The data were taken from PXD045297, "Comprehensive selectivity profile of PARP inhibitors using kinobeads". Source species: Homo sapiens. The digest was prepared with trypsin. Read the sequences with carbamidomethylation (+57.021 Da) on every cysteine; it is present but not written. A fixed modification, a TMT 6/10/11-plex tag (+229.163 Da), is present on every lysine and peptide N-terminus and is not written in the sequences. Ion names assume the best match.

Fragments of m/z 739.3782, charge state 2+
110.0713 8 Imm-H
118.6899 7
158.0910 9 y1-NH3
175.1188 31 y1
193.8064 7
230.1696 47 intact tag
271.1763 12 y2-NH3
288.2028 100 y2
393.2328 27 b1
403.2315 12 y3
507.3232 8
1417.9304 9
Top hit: YITHESDDLR, 90%
Modified residues: only the fixed ones
Elemental formula: C61[13C]4H101N16[15N]O22
Monoisotopic mass: 1476.7412 Da
Protein match: Serine/threonine-protein kinase D1 (PRKD1, Q15139)
Protein's organism: Homo sapiens
Observed mass: 1476.742 Da
Order taken from the database: I2-D7